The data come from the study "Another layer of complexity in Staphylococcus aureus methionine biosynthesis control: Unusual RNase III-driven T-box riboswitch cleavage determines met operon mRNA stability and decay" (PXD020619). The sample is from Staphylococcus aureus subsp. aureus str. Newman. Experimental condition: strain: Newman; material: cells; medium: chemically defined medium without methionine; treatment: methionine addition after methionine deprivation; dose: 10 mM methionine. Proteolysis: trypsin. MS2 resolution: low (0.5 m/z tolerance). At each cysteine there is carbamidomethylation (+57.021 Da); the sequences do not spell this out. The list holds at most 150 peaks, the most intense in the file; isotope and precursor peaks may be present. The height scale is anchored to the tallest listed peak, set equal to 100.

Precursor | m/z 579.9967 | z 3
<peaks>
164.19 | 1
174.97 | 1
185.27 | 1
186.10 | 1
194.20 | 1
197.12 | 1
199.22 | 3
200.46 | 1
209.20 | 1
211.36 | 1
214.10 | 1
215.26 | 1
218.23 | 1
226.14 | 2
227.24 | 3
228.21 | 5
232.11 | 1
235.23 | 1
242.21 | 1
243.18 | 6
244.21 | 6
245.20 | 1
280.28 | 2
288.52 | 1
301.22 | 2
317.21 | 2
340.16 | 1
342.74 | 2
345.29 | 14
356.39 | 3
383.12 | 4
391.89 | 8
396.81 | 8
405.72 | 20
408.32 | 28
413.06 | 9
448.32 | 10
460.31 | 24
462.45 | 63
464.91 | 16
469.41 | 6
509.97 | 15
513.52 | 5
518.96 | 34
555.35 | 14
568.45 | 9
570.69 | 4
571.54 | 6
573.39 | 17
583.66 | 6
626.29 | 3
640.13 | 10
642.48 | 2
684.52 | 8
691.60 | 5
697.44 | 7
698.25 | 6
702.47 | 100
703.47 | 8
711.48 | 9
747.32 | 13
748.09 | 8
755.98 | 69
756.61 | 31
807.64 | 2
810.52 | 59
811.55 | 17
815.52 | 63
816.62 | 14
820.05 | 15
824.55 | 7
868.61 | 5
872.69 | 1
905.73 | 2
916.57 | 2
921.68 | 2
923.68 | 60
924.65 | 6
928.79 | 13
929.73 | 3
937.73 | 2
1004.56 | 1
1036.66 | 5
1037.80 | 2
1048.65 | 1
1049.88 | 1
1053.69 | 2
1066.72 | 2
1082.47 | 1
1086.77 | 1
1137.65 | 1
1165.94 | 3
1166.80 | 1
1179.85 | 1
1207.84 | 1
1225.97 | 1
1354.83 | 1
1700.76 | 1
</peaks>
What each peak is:
mz,ion
244.21,y2 +PK
345.29,y3 +T
460.31,y4 +D
573.39,y5 +L
702.47,y6 +E
815.52,y7 +I
408.32,y7++
928.79,y8 +I
464.91,y8++
691.60,y12++
755.98,y13++ +E
820.05,y14++ +Q
228.21,b2 +VQ
711.48,b6
356.39,b6++
810.52,b7 +V
405.72,b7++
923.68,b8 +I
462.45,b8++
1036.66,b9 +I
518.96,b9++
583.66,b10++ +E
640.13,b11++ +L
697.44,b12++ +D
226.14,y2-H2O
227.24,y2-NH3
555.35,y5-H2O
684.52,y6-H2O
396.81,b7-H2O++
509.97,b9-H2O++
703.47,y6 13C
811.55,b7 13C
816.62,y7 13C
924.65,b8 13C
929.73,y8 13C
1037.80,b9 13C
Best candidate: VQERPTVIIELDTPK
Estimated confidence: almost certain, 99%
Also possible: -
Modified residues: none | Molecular formula: C77H132N20O25 | Theoretical neutral mass: 1736.9672 Da | Cleavages seen: 11 of 14 | Source protein: 5-methyltetrahydrofolate-homocysteine methyltransferase (metH, A0A0H3KAS5) | Location: 317-331 | Protein's organism: Staphylococcus aureus | Measured neutral mass: 1736.968 Da